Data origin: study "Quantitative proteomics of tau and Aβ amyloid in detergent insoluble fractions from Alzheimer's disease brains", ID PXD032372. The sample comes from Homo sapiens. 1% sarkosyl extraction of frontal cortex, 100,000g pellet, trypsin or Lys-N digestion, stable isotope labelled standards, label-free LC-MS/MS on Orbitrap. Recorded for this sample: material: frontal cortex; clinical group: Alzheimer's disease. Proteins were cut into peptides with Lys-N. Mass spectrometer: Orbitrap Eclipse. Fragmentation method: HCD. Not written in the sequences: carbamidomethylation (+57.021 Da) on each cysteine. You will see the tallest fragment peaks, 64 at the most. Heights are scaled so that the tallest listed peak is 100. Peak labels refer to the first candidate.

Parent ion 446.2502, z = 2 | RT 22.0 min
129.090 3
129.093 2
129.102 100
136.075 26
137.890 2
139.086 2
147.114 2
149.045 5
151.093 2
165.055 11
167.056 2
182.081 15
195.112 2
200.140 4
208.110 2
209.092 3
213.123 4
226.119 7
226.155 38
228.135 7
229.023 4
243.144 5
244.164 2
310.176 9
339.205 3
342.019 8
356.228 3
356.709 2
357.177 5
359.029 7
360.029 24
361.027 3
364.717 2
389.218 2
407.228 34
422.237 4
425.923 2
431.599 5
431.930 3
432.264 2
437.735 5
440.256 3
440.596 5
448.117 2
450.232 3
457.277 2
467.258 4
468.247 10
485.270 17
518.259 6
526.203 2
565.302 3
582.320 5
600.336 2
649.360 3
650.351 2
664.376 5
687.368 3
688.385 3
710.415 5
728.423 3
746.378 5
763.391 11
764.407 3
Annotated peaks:
407.228  y3
136.075  imm Y
485.270  b4
182.081  y1
763.391  y6
468.247  b4-NH3
310.176  y2
226.119  b2-NH3
518.259  y4-H2O
582.320  b5
243.144  b2
437.735  precursor-NH3²⁺
710.415  b6
746.378  y6-NH3
357.177  NLE internal
467.258  b4-H2O
649.360  y5
356.228  b3
339.205  b3-NH3
565.302  b5-NH3
457.277  a4
389.218  y3-H2O
Candidates, best first: {"KNLEPKY": 0.99}
Chemical formula: C41H66N10O12; Monoisotopic mass: 890.4862 Da; Share of listed intensity explained: 39%; Backbone bonds with an ion: 6 of 6; Protein: Protein disulfide-isomerase A3 (PDIA3, P30101); Taxon: Homo sapiens; Observed mass: 890.486 Da; Order taken from the database: none